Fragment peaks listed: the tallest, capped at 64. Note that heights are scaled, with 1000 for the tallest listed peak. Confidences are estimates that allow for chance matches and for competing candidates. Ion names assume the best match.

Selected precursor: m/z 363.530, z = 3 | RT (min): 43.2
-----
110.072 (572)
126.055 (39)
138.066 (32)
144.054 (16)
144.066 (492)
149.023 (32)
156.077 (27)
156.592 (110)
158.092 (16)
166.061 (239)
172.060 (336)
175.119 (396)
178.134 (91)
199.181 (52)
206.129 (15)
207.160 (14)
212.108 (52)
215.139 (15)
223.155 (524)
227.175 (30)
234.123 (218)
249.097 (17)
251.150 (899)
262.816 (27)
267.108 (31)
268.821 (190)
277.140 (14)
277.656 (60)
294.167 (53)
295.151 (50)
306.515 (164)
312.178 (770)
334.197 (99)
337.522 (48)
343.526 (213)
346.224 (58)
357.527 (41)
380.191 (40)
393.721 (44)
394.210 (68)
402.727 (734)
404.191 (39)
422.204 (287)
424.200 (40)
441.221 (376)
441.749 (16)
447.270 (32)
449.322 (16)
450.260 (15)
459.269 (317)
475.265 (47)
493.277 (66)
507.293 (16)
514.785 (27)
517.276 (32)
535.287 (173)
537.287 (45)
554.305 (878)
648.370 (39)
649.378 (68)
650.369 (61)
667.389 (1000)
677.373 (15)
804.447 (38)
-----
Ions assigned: 175.119 -> y1 +R, 312.178 -> y2 +H, 156.592 -> y2++, 441.221 -> y3 +E, 554.305 -> y4 +L, 277.656 -> y4++, 667.389 -> y5 +I, 334.197 -> y5++, 804.447 -> y6 +H, 402.727 -> y6++, 268.821 -> y6+++, 459.269 -> y7++ +L, 306.515 -> y7+++, 172.060 -> b1 +(ac)-E, 422.204 -> b3 +LH, 535.287 -> b4 +I, 648.370 -> b5 +L, 158.092 -> y1-NH3, 294.167 -> y2-H2O, 295.151 -> y2-NH3, 212.108 -> y3-H2O++, 649.378 -> y5-H2O, 393.721 -> y6-H2O++, 450.260 -> y7-H2O++, 404.191 -> b3-H2O, 517.276 -> b4-H2O, 144.066 -> a1, 394.210 -> a3, 507.293 -> a4, 357.527 -> p-H2O+++, 199.181 -> internal-IL-CO, 223.155 -> internal-LH-CO, 227.175 -> internal-IL, 249.097 -> internal-EH-H2O, 251.150 -> internal-LH, 267.108 -> internal-EH, 380.191 -> internal-LEH, 493.277 -> internal-HILE, 110.072 -> imm H
Top hit: (ac)-ELHILEHR
Estimated confidence: high, 90%
Elemental formula: C48H77N15O14
Cleavages seen: 7 of 7
Neutral mass: 1087.568 Da
Order not shown by the fragments: none

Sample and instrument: Taxonomy: Homo sapiens. The digest was prepared with trypsin. Fragmentation: HCD.